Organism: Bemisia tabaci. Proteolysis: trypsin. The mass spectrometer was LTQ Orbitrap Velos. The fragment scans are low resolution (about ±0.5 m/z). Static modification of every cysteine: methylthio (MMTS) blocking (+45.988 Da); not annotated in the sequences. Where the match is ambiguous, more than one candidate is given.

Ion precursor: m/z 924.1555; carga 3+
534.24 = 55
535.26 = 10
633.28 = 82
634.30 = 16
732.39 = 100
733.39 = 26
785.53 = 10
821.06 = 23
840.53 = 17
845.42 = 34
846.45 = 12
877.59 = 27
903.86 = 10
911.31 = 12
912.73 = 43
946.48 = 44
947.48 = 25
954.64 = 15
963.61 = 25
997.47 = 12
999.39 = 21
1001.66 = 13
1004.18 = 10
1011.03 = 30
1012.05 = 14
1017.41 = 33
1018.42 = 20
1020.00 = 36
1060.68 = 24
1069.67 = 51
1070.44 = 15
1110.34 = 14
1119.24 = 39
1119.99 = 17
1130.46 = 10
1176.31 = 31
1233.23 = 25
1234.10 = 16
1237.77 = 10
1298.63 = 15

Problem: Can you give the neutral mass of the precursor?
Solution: 2769.445 Da, where the mass equals 3 times (m/z − 1.00728).

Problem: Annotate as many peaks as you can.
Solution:
- y6, 732.39
- y5, 633.28
- y4, 534.24
- b21^2+, 1069.67
- y8, 946.48
- b18^2+, 912.73
- b22^2+, 1119.24
- b20^2+, 1020.00
- y7, 845.42
- y9, 1017.41
- b23^2+, 1176.31
- b20-H2O^2+, 1011.03
- b17^2+, 877.59
- y6 13C, 733.39
- b19^2+, 963.61
- y8 13C, 947.48
- b24^2+, 1233.23
- b21-H2O^2+, 1060.68
- b16^2+, 821.06
- y9 13C, 1018.42
- b8, 840.53
- y5 13C, 634.30
- b19-H2O^2+, 954.64
- b25^2+ or y12-H2O, 1298.63
- y7 13C, 846.45
- b15^2+, 785.53
- y4 13C, 535.26
- y10, 1130.46

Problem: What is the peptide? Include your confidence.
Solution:
#1 SGKPLMIIAEDIEGDALATLVVNNMR (very strong)

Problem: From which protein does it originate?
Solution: Chaperonin GroEL (A0A7S5LJV6), residues 243 to 268.

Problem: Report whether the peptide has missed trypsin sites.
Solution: There are none.

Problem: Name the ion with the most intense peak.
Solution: The peak at m/z 732.39 is assigned to y6, which represents the last 6 residues (VVNNMR), charge 1+.

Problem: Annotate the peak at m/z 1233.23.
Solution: m/z 1233.23 corresponds to b24^2+, i.e. the first 24 residues (SGKPLMIIAEDIEGDALATLVVNN), charge 2+.